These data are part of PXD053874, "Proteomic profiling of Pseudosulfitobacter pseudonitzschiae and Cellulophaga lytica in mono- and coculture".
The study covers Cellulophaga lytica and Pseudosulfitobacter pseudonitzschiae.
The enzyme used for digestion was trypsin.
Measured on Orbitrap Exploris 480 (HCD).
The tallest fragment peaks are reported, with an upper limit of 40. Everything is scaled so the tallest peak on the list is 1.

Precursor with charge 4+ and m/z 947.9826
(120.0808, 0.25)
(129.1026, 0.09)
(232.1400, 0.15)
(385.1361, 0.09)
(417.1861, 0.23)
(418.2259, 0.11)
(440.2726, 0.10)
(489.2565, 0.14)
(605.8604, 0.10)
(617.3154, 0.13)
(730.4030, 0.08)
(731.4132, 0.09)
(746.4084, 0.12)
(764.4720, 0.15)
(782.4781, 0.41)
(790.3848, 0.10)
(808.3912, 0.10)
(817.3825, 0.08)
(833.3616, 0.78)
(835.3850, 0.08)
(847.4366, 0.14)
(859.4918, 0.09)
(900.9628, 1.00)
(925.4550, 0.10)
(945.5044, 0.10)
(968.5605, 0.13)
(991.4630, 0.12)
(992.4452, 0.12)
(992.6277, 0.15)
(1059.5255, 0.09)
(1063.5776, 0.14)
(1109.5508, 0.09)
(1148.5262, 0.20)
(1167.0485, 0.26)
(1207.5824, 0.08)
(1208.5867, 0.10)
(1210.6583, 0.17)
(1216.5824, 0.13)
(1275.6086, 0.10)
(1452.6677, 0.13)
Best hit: EALKLNIPIFAM[Oxidation]VDTNSDPRPIDYIIPSNDDASK [90%]
PTMs: oxidation on M12
Elemental formula: C167H266N42O56S
Monoisotopic mass: 3787.8979 Da
Precursor error: +0.9 ppm
Intensity explained: 57%
Bond coverage: 10 of 33
Source protein: Small ribosomal subunit protein uS2 (rpsB, F0RC28)
Stretches of unproven order: E1-I7, F10-A11, T15-D18, P19-Y24, P27-K34
Identified fragments:
| m/z | ion |
|---|---|
| 833.3616 | y8 |
| 417.1861 | y8^2 |
| 1059.5255 | y10 |
| 900.9628 | y16^2 |
| 1109.5508 | y20^2 |
| 1167.0485 | y21^2 |
| 1216.5824 | y22^2 |
| 782.4781 | b7 |
| 440.2726 | b8^2 |
| 992.6277 | b9 |
| 605.8604 | b11^2 |
| 129.1026 | y1-H2O |
| 1207.5824 | y22-H2O^2 |
| 764.4720 | b7-H2O |
| 120.0808 | immonium F |
Apparently also in the isolation window: SRDGIFNNSPWIDENFNTLQAWGR, charge 3, m/z 946.45; its peaks: y2 232.1400, y4 489.2565, y5 617.3154, y6 730.4030, b7 790.3848, b9 991.4630